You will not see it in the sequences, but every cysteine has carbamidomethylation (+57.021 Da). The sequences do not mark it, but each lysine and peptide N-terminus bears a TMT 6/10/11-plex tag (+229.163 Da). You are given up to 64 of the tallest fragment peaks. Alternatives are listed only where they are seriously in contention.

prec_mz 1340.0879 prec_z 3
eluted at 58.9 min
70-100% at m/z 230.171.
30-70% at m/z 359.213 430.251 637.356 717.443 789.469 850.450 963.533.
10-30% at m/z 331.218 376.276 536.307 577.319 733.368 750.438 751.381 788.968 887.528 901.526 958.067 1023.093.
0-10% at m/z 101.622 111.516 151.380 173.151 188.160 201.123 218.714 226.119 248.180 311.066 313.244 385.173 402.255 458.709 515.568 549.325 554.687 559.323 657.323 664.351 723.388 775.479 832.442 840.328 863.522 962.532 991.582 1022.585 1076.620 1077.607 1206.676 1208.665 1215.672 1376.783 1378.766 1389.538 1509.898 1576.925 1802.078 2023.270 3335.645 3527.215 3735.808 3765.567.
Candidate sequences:
1. EAFSSVIIKE(+14.02)PQIEPTADLTGITNQLITCK (confidence 90%)
PTMs: methylation on E10; Error: +2.5 ppm; Share of listed intensity explained: 79%; Cleavages seen: 21 of 29; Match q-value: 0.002; Protein: Titin (Ttn, A2ASS6); Organism: Mus musculus; Measured neutral mass: 4017.242 Da; Residues the ladder does not order: P11-Q12, P15-T20, G21-I22, T23-N24
Labelled peaks: 226.119 -> PQ internal, 230.171 -> cleaved tag, 331.218 -> a1, 359.213 -> b1, 376.276 -> y1, 385.173 -> PTAD internal, 402.255 -> a2, 430.251 -> b2, 536.307 -> y2, 549.325 -> a3, 577.319 -> b3, 637.356 -> y3, 664.351 -> b4, 717.443 -> b9^2, 723.388 -> a5, 733.368 -> b5-H2O, 750.438 -> y4, 751.381 -> b5, 788.968 -> b10^2, 789.469 -> b10^2 iso1, 832.442 -> b6-H2O, 850.450 -> b6, 863.522 -> y5, 901.526 -> b12^2, 958.067 -> b13^2, 963.533 -> b7, 991.582 -> y6, 1022.585 -> b14^2, 1076.620 -> b8, 1206.676 -> y8, 1376.783 -> y10, 1576.925 -> b10

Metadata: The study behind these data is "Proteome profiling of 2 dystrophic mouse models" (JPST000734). This one is from Mus musculus. Experimental condition: strain: C57BL/6 background; material: tibialis anterior muscle; health: mixed: healthy and Duchenne muscular dystrophy models; time: 80 weeks of age; multiplexed genotypes: wild type, mdx, mdx52 (3 mice each); fraction: IEF fraction 57. The protein sample was treated with trypsin for digestion. The instrument was Q Exactive, and the fragmentation method was HCD.